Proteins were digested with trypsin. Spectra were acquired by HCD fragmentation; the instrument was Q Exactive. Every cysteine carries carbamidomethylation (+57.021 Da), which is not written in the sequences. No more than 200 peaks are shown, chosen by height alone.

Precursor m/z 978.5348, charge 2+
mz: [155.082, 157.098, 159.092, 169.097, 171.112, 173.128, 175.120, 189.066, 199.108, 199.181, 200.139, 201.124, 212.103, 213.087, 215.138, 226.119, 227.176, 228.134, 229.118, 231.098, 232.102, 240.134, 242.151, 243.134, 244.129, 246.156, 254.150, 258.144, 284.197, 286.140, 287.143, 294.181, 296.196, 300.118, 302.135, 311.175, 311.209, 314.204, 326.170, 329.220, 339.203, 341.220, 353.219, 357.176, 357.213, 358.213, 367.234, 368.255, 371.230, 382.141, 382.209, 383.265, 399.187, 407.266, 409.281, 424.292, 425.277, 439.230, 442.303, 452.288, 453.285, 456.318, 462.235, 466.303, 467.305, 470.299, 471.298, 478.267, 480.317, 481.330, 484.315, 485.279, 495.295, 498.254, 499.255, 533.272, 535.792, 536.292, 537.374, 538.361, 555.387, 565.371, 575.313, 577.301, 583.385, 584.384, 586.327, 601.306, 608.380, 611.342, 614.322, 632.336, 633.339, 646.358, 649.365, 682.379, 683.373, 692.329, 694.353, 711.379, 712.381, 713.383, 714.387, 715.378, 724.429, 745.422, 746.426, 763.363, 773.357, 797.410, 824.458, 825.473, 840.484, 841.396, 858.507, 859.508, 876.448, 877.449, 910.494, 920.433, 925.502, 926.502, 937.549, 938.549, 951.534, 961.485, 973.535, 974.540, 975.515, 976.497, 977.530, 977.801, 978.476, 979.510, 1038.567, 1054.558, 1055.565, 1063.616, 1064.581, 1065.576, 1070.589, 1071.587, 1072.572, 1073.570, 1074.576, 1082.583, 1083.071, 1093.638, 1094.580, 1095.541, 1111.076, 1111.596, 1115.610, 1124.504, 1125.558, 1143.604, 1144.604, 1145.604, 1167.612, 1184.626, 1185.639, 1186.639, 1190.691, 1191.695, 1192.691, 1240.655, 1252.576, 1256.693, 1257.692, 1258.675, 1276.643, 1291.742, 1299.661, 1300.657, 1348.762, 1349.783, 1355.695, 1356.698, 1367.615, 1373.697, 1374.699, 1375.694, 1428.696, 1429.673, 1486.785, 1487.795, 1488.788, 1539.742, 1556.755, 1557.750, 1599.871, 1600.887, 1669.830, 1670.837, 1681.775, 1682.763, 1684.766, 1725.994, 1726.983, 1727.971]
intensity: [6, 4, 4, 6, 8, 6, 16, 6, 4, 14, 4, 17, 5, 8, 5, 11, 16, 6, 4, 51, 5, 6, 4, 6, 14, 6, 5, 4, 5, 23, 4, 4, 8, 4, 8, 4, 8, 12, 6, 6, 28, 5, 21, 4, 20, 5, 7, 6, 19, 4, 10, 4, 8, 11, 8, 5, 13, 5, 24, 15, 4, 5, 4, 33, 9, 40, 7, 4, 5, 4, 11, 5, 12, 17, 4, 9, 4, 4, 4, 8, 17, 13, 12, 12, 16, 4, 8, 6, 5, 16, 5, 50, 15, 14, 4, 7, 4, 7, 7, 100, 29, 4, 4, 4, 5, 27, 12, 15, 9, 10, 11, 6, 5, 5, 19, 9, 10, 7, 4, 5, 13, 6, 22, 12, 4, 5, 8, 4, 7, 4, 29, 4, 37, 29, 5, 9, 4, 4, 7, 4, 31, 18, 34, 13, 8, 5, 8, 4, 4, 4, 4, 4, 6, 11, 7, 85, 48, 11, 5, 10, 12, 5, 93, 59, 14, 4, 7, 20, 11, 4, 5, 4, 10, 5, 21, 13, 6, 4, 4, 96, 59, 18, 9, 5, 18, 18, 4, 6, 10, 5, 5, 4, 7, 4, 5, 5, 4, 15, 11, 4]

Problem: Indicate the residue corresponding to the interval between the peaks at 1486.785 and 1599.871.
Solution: Gap 113.086: leucine or isoleucine (L/I), residue mass 113.084.

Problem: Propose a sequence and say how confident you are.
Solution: GVSLLLPSDVVIADKFAPD
Assignment confidence: firm

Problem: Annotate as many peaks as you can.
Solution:
b2: 157.098
y2-H2O: 213.087
b3-H2O: 226.119
y2: 231.098
y2 isotope: 232.102
b3: 244.129
internal VIA: 284.197
internal PSD: 300.118
y3: 302.135
a4: 329.220
b4-H2O: 339.203
b4: 357.213
b4 isotope: 358.213
internal VVIA: 383.265
internal PSDV: 399.187
a5: 442.303
b5-H2O: 452.288
internal ADKF: 462.235
b5: 470.299
internal PSDVV: 498.254
internal PSDVV isotope: 499.255
a6: 555.387
b6-H2O: 565.371
y5: 577.301
b6: 583.385
b6 isotope: 584.384
internal PSDVVI: 611.342
y6: 692.329
y7: 763.363
y8: 876.448
y8 isotope: 877.449
y9: 975.515
y12: 1276.643
y13-H2O: 1355.695
y13-H2O isotope: 1356.698
y13: 1373.697
y13 isotope: 1374.699
y13 2nd isotope: 1375.694
y14: 1486.785
y14 isotope: 1487.795
y14 2nd isotope: 1488.788
y15: 1599.871
y15 isotope: 1600.887
b17: 1725.994
b17 isotope: 1726.983
b17 2nd isotope: 1727.971

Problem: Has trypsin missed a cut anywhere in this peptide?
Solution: The peptide has 1, after K15.